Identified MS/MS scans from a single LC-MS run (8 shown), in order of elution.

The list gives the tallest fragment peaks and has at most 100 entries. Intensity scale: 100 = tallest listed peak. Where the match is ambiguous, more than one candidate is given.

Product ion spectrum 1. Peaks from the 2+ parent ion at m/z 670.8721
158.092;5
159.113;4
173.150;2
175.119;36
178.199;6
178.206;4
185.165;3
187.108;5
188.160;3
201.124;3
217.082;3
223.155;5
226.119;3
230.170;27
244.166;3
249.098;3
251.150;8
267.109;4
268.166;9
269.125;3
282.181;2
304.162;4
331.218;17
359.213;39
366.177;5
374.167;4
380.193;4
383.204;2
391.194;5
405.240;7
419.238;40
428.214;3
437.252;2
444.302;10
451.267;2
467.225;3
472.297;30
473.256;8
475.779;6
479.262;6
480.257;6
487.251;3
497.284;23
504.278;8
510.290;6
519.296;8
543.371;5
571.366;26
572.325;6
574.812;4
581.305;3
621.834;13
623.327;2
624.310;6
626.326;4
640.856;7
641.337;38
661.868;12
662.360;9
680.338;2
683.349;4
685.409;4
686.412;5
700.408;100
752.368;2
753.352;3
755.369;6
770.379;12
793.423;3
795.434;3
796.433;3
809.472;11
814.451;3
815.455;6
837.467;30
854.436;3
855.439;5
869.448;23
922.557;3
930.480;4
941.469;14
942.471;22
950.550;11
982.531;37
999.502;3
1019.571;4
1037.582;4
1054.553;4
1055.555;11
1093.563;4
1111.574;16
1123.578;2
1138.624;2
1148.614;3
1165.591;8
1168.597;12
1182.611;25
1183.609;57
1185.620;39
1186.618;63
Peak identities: 175.119: y1 +R; 304.162: y2 +E; 391.194: y3 +S; 504.278: y4 +L; 641.337: y5 +H; 770.379: y6 +E; 869.448: y7 +V; 982.531: y8 +I; 359.213: b1 +(+229.16)-E; 472.297: b2 +I; 571.366: b3 +V; 700.408: b4 +E; 837.467: b5 +H; 419.238: b5(2+); 950.550: b6 +L; 475.779: b6(2+); 1037.582: b7 +S; 519.296: b7(2+); 158.092: y1-17; 374.167: y3-17; 487.251: y4-17; 623.327: y5-18; 624.310: y5-17; 752.368: y6-18; 753.352: y6-17; 1019.571: b7-18; 510.290: b7-18(2+); 1148.614: b8-18; 574.812: b8-18(2+); 331.218: a1; 444.302: a2; 543.371: a3; 809.472: a5; 922.557: a6; 661.868: parent-18(2+); 662.360: parent-17(2+); 201.124: int LS; 217.082: int SE; 223.155: int HL-28; 249.098: int EH-18; 251.150: int HL; 267.109: int EH; 366.177: int VEH; 380.193: int EHL; 467.225: int EHLS; 479.262: int IVEH; 230.170: intact tag
Putative peptide: (+229.16)-EIVEHLSER
Reliability: 99%

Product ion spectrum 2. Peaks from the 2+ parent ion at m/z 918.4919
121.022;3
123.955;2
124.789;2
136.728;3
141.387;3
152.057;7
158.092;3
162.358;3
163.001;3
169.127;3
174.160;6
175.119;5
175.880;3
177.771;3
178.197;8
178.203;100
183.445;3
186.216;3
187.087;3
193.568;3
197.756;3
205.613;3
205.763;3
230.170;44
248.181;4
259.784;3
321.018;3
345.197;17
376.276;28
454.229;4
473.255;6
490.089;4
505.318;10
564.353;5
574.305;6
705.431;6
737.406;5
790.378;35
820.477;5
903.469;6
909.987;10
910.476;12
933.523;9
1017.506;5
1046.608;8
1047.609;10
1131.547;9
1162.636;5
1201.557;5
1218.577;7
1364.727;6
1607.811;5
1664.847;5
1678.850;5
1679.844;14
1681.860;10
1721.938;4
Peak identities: 376.276: y1 +K(+229.16); 505.318: y2 +E; 705.431: y4 +SL; 933.523: y6 +NN; 1046.608: y7 +L; 345.197: b1 +(+229.16)-D; 473.255: b2 +Q; 574.305: b3 +T; 790.378: b5 +TD; 903.469: b6 +L; 1017.506: b7 +N; 1131.547: b8 +N; 1218.577: b9 +S; 1201.557: b9-17; 909.987: parent-17(2+); 230.170: intact tag; 1047.609: y7+i
Putative peptide: (+229.16)-DQTTDLNNSLEK(+229.16)
Reliability: 99%

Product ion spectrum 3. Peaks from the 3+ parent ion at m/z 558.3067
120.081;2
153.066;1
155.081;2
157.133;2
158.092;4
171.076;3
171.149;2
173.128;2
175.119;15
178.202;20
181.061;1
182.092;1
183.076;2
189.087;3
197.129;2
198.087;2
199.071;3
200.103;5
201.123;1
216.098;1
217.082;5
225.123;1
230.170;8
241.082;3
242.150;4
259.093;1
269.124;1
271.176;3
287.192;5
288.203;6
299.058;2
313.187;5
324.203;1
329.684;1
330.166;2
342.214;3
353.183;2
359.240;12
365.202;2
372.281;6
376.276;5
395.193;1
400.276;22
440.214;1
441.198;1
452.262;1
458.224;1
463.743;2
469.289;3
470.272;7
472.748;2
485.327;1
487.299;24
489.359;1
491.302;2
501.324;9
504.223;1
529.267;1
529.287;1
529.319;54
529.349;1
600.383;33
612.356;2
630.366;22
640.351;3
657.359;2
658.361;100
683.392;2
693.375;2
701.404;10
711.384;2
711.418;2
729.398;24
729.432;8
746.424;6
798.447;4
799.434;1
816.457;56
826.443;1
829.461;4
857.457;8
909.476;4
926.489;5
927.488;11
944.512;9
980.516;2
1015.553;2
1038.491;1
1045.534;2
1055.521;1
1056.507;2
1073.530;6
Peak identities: 175.119: y1 +R; 288.203: y2 +L; 359.240: y3 +A; 487.299: y4 +Q; 600.383: y5 +I; 729.432: y6 +E; 816.457: y7 +S; 944.512: y8 +Q; 1015.553: y9 +A; 287.192: b1 +(+229.16)-G; 400.276: b2 +L; 529.319: b3 +E; 658.361: b4 +E; 729.398: b5 +A; 857.457: b6 +Q; 1073.530: b8 +SE; 158.092: y1-17; 271.176: y2-17; 342.214: y3-17; 469.289: y4-18; 470.272: y4-17; 711.418: y6-18; 798.447: y7-18; 799.434: y7-17; 927.488: y8-17; 640.351: b4-18; 711.384: b5-18; 1055.521: b8-18; 1056.507: b8-17; 372.281: a2; 501.324: a3; 630.366: a4; 701.404: a5; 829.461: a6; 1045.534: a8; 189.087: int SE-28; 198.087: int QS-18; 199.071: int SE-18; 200.103: int AQ; 216.098: int QS; 217.082: int SE; 241.082: int EE-18; 242.150: int IQ; 259.093: int EE; 313.187: int IQA; 330.166: int SEI; 458.224: int QSEI; 230.170: intact tag
Putative peptide: (+229.16)-GLEEAQSEIQALR
Reliability: 99%

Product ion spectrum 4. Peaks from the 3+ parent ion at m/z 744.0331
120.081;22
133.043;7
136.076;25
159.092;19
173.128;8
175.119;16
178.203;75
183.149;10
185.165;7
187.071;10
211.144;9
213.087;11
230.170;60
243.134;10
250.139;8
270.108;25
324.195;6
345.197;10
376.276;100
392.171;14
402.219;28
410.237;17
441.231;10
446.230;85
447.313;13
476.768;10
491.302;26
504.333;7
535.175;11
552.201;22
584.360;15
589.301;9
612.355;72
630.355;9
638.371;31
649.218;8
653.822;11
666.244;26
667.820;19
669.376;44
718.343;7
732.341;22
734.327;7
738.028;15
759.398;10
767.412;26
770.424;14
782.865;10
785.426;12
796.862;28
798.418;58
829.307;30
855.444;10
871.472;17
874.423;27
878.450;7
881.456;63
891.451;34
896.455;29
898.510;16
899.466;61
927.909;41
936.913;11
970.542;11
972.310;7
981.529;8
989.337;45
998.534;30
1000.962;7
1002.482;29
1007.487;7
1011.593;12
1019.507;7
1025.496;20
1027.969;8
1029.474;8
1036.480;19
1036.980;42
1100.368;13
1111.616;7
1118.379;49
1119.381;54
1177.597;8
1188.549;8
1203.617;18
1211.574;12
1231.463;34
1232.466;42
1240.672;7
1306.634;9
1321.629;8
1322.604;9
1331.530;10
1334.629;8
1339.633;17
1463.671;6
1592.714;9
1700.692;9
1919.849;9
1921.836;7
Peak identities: 376.276: y1 +K(+229.16); 491.302: y2 +D; 638.371: y3 +F; 767.412: y4 +E; 896.455: y5 +E; 1025.496: y6 +E; 1211.574: y7 +W; 1339.633: y8 +Q; 324.195: b4(2+); 891.451: b6 +ED; 446.230: b6(2+); 1019.507: b7 +Q; 1334.629: b9 +WE; 667.820: b9(2+); 1463.671: b10 +E; 732.341: b10(2+); 1592.714: b11 +E; 796.862: b11(2+); 927.909: b13(2+) +FD; 878.450: y5-18; 1007.487: y6-18; 1321.629: y8-18; 1322.604: y8-17; 630.355: b4-17; 759.398: b5-17; 874.423: b6-17; 1002.482: b7-17; 1306.634: a9; 738.028: parent-18(3+); 120.081: immonium F; 159.092: immonium W; 230.170: intact tag
Putative peptide: (+229.16)-GGFREDQWEEEFDK(+229.16)
Reliability: 99%

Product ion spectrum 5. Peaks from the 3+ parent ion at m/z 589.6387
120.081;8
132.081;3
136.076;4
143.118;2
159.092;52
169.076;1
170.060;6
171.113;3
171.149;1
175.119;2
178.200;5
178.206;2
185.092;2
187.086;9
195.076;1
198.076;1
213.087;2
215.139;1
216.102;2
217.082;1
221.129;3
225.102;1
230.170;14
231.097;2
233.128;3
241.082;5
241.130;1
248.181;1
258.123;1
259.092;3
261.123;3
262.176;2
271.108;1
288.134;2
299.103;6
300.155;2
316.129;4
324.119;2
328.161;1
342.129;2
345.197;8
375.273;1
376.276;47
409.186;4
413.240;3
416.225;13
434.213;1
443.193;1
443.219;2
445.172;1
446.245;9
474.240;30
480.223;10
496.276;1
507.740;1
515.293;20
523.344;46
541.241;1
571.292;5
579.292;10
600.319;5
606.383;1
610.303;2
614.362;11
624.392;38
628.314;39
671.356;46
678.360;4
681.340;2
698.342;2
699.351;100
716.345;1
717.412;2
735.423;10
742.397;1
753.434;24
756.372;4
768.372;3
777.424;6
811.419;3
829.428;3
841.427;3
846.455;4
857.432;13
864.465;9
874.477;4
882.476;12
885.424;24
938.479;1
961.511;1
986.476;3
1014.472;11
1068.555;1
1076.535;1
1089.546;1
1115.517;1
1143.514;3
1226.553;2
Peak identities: 376.276: y1 +K(+229.16); 523.344: y2 +F; 262.176: y2(2+); 624.392: y3 +T; 753.434: y4 +E; 882.476: y5 +E; 1068.555: y6 +W; 345.197: b1 +(+229.16)-D; 474.240: b2 +E; 571.292: b3 +P; 628.314: b4 +G; 699.351: b5 +A; 885.424: b6 +W; 1014.472: b7 +E; 1143.514: b8 +E; 606.383: y3-18; 735.423: y4-18; 864.465: y5-18; 610.303: b4-18; 681.340: b5-18; 1226.553: b9-18; 446.245: a2; 600.319: a4; 671.356: a5; 857.432: a6; 986.476: a7; 1115.517: a8; 213.087: int ET-18; 231.097: int ET; 241.082: int EE-18; 258.123: int AW; 259.092: int EE; 288.134: int WE-28; 316.129: int WE; 445.172: int WEE; 541.241: int PGAWE; 120.081: immonium F; 159.092: immonium W; 230.170: intact tag
Putative peptide: (+229.16)-DEPGAWEETFK(+229.16)
Reliability: 99%

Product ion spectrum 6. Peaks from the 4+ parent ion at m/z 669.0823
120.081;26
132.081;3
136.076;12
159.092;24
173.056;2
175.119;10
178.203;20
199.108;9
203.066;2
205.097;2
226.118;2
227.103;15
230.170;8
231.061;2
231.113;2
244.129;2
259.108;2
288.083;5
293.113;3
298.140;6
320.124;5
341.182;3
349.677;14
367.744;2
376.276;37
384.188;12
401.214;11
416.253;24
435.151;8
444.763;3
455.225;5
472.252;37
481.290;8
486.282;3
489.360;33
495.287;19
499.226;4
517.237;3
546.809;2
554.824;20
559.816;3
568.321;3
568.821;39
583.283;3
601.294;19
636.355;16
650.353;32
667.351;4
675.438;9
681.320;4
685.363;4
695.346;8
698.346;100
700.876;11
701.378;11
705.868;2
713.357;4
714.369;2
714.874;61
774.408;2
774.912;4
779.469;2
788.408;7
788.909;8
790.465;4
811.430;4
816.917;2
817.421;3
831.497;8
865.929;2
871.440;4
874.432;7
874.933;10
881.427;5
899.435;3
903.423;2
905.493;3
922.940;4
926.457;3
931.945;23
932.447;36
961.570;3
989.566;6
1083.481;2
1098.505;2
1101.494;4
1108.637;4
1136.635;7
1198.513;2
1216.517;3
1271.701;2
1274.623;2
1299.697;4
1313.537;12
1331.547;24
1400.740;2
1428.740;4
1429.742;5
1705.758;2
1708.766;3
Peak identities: 175.119: y1 +R; 401.214: y3 +PE; 472.252: y4 +A; 601.294: y5 +E; 698.346: y6 +P; 349.677: y6(2+); 811.430: y7 +I; 926.457: y8 +D; 1098.505: y10 +GD; 831.497: b3 +(+229.16)-K(+229.16)ED; 416.253: b3(2+); 444.763: b4(2+) +G; 989.566: b5 +T; 495.287: b5(2+); 1136.635: b6 +F; 568.821: b6(2+); 1299.697: b7 +Y; 650.353: b7(2+); 1428.740: b8 +E; 714.874: b8(2+); 788.408: b9(2+) +F; 816.917: b10(2+) +G; 874.432: b11(2+) +D; 931.945: b12(2+) +D; 384.188: y3-17; 455.225: y4-17; 583.283: y5-18; 681.320: y6-17; 486.282: b5-18(2+); 559.816: b6-18(2+); 705.868: b8-18(2+); 922.940: b12-18(2+); 961.570: a5; 1108.637: a6; 1271.701: a7; 1400.740: a8; 173.056: int DG; 199.108: int PE-28; 203.066: int DD-28; 205.097: int FG; 227.103: int PE; 231.061: int DD; 288.083: int GDD; 293.113: int YE; 298.140: int PEA; 320.124: int FGD; 435.151: int FGDD; 120.081: immonium F; 136.076: immonium Y; 230.170: intact tag; 788.909: b9(2+)+i; 817.421: b10(2+)+i; 874.933: b11(2+)+i; 932.447: b12(2+)+i; 1429.742: b8+i
Putative peptide: (+229.16)-K(+229.16)EDGTFYEFGDDIPEAPER
Reliability: 99%

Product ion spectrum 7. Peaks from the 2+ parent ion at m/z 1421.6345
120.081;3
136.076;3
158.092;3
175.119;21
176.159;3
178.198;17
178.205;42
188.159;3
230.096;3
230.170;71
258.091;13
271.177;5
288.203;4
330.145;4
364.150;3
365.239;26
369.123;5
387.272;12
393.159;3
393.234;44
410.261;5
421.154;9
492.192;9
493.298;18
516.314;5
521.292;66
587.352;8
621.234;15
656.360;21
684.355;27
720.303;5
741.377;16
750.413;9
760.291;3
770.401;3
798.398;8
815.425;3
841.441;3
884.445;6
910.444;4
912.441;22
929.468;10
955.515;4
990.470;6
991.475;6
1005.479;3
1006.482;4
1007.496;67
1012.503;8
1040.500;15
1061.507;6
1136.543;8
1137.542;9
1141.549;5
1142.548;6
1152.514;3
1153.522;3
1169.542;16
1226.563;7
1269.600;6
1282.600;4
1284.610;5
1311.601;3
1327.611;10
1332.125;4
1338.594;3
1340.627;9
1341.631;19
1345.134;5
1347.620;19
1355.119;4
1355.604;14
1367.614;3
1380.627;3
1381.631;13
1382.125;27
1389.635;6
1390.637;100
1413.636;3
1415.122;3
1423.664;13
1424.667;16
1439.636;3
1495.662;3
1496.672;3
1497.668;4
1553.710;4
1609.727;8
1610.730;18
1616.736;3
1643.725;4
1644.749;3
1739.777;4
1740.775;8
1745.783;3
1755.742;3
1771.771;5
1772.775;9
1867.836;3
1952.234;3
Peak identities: 175.119: y1 +R; 288.203: y2 +L; 387.272: y3 +V; 516.314: y4 +E; 587.352: y5 +A; 750.413: y6 +Y; 910.444: y7 +C(+57.02); 1007.496: y8 +P; 1136.543: y9 +E; 1340.627: y11 +GF; 393.234: b1 +(+229.16)-Y; 521.292: b2 +Q; 684.355: b3 +Y; 741.377: b4 +G; 798.398: b5 +G; 912.441: b6 +N; 1040.500: b7 +Q; 1169.542: b8 +E; 1226.563: b9 +G; 1355.604: b10 +E; 158.092: y1-17; 271.177: y2-17; 990.470: y8-17; 1423.664: y12-64; 1609.727: y14-64; 1152.514: b8-17; 1495.662: b12-64; 1771.771: b14-64; 365.239: a1; 493.298: a2; 656.360: a3; 770.401: a5; 884.445: a6; 1012.503: a7; 1141.549: a8; 1327.611: a10; 1389.635: parent-64(2+); 230.096: int PC(+57.02)-28; 258.091: int PC(+57.02); 364.150: int YAE; 421.154: int PC(+57.02)Y; 492.192: int PC(+57.02)YA; 621.234: int PC(+57.02)YAE; 720.303: int PC(+57.02)YAEV; 120.081: immonium F; 136.076: immonium Y; 230.170: intact tag; 991.475: y8-17+i; 1137.542: y9+i; 1142.548: a8+i; 1153.522: b8-17+i; 1424.667: y12-64+i; 1496.672: b12-64+i; 1497.668: b12-64+2i; 1772.775: b14-64+i
Putative peptide: (+229.16)-YQYGGNQEGEM(+15.99)GFEPC(+57.02)YAEVLR
Reliability: 99%

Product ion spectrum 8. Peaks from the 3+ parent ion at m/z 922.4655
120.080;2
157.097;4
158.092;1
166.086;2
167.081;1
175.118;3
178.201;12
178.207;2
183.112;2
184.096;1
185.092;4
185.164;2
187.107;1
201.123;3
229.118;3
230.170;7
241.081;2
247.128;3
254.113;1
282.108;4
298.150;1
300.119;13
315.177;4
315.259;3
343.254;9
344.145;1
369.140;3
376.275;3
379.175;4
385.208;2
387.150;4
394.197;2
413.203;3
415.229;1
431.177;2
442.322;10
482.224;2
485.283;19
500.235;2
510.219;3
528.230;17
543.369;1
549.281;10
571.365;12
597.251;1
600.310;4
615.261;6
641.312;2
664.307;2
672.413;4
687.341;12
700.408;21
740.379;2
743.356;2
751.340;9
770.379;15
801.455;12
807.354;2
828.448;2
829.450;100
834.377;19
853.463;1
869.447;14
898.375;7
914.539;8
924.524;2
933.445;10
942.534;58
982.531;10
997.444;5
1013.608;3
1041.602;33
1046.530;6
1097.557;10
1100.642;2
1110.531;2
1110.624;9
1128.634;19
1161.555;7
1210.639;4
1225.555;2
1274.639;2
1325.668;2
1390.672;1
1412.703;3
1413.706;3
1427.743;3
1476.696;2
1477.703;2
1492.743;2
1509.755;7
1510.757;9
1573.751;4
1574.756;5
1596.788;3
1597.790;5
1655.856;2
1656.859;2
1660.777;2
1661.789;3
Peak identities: 175.118: y1 +R; 379.175: y3 +GM(+15.99); 549.281: y5 +GL; 664.307: y6 +D; 751.340: y7 +S; 898.375: y8 +M(+15.99); 997.444: y9 +V; 1110.531: y10 +L; 1225.555: y11 +D; 343.254: b1 +(+229.16)-L; 442.322: b2 +V; 571.365: b3 +E; 700.408: b4 +E; 829.450: b5 +E; 942.534: b6 +I; 1041.602: b7 +V; 1128.634: b8 +S; 1427.743: b11 +PSD; 1655.856: b13 +LD; 158.092: y1-17; 315.177: y3-64; 485.283: y5-64; 600.310: y6-64; 687.341: y7-64; 834.377: y8-64; 933.445: y9-64; 1046.530: y10-64; 1161.555: y11-64; 1274.639: y12-64; 1476.696: y14-64; 1573.751: y15-64; 1660.777: y16-64; 924.524: b6-18; 1110.624: b8-18; 315.259: a1; 543.369: a3; 672.413: a4; 801.455: a5; 914.539: a6; 1013.608: a7; 1100.642: a8; 157.097: int SP-28; 167.081: int SP-18; 185.092: int SP; 187.107: int VS; 201.123: int VE-28; 229.118: int VE; 282.108: int PSD-18; 300.119: int PSD; 344.145: int DLD; 387.150: int SPSD; 413.203: int PSDL; 431.177: int SDLD; 528.230: int PSDLD; 641.312: int PSDLDL; 230.170: intact tag; 1477.703: y14-64+i; 1574.756: y15-64+i; 1656.859: b13+i; 1661.789: y16-64+i
Putative peptide: (+229.16)-LVEEEIVSPSDLDLVM(+15.99)SDGLGM(+15.99)R
Reliability: 99%

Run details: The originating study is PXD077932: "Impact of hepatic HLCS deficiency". Species: Mus musculus. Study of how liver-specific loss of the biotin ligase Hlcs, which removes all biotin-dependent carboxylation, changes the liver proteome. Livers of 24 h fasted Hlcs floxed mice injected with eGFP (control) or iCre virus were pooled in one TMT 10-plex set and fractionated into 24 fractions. Conditions of this sample: run type: fraction series; material: liver; genotype: Hlcs floxed; time: 24 h fasted; tmt mix: eGFP-injected control and iCre-injected Hlcs liver knockout; fraction: 19. The digestion used trypsin. MS/MS on Orbitrap Fusion Lumos, fragmentation by HCD.